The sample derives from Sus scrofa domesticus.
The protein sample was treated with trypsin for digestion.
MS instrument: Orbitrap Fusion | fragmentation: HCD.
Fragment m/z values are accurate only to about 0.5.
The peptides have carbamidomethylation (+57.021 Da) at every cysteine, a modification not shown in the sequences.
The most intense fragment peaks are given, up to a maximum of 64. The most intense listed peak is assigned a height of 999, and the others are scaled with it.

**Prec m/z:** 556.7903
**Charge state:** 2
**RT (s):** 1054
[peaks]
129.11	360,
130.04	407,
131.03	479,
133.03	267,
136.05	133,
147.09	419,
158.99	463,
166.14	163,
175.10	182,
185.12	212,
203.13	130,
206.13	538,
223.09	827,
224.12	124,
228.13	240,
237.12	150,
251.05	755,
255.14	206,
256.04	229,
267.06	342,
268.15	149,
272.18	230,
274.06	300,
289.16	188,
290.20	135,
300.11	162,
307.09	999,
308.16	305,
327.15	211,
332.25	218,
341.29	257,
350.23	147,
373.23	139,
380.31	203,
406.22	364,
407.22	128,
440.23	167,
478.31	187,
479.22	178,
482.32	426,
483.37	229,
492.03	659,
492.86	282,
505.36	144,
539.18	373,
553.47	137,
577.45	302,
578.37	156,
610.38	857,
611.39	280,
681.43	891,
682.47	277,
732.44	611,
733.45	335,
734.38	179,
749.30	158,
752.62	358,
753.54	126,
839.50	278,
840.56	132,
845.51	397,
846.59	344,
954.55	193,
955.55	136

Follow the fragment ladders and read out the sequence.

With m/z 556.7903 and charge 2+, the precursor has a neutral mass of 1111.566 Da.

y ladder, starting at 19.018 for water plus a proton, read from the C-terminus:
y1 175.10: +156.08 = R
y2 272.18: +97.08 = P
y4 482.32: +210.14 = a gap, perhaps L/I + P
y5 553.47: +71.15 = A
y6 610.38: +56.91 = G
y7 681.43: +71.05 = A
y8 752.62: +71.19 = A
y9 839.50: +86.88 = S
y10 954.55: +115.05 = D
Gap between the last y ion and the whole peptide (MH+): 158.02 = a gap, perhaps A + S, or G + T

With a proton (1.007) as the starting point, the b ladder from the N-terminus reads:
b2 158.99: +157.98 = a gap, perhaps A + S, or G + T
b3 274.06: +115.07 = D

That gives [157.98]DSAAGA[210.14]PR; these steps do not settle the rest.

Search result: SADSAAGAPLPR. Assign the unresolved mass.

The gap of 157.98 is SA, calculated 158.069.
The gap of 210.14 is PL, calculated 210.137.
Calculated mass 1111.562 Da; observed 1111.566 Da.

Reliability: high, 99%
Labelled peaks: 175.10 -> y1; 272.18 -> y2; 482.32 -> y4; 553.47 -> y5; 610.38 -> y6; 681.43 -> y7; 341.29 -> y7^2; 752.62 -> y8; 839.50 -> y9; 954.55 -> y10; 158.99 -> b2; 274.06 -> b3; 255.14 -> y2-NH3; 256.04 -> b3-H2O; 131.03 -> a2; 611.39 -> y6 isotope; 682.47 -> y7 isotope; 753.54 -> y8 isotope; 840.56 -> y9 isotope; 955.55 -> y10 isotope